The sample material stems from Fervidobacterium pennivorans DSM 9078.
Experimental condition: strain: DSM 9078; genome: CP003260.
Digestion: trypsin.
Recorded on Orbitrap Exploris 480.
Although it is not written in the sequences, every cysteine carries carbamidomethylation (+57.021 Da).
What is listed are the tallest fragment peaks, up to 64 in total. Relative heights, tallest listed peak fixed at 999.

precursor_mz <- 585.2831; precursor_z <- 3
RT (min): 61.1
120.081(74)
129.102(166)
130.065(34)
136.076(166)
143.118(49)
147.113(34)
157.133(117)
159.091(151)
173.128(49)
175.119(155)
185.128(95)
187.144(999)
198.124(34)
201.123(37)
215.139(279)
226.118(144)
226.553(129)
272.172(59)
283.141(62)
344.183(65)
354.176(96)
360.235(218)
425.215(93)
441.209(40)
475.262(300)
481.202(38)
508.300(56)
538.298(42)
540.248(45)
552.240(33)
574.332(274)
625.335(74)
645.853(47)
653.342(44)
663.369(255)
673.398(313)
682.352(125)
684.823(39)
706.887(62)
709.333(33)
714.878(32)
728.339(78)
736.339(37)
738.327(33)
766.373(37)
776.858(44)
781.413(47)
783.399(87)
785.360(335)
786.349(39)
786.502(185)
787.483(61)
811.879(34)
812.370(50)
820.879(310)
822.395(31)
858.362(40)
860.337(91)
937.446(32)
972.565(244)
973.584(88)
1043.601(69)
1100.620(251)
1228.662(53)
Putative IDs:
* IANSTEYGLTGSLYSR with a sodium ion in place of a proton (+21.982 Da); the site is not settled	highly likely, 90%
From protein: L-glutamate gamma-semialdehyde dehydrogenase (Ferpe_1995, H9UEV0)
Protein positions: 445-460
Taxon: Fervidobacterium pennivorans
Matched peaks: 136.076 is imm Y, 157.133 is a2+, 175.119 is y1+, 185.128 is b2+, 425.215 is y3+, 538.298 is y4+, 625.335 is y5+, 682.352 is y6+, 684.823 is y12++, 728.339 is y13++, 766.373 is y7-NH3+, 783.399 is y7+, 785.360 is y14++, 811.879 is y15-H2O++, 812.370 is y15-NH3++, 820.879 is y15++, 858.362 is b8+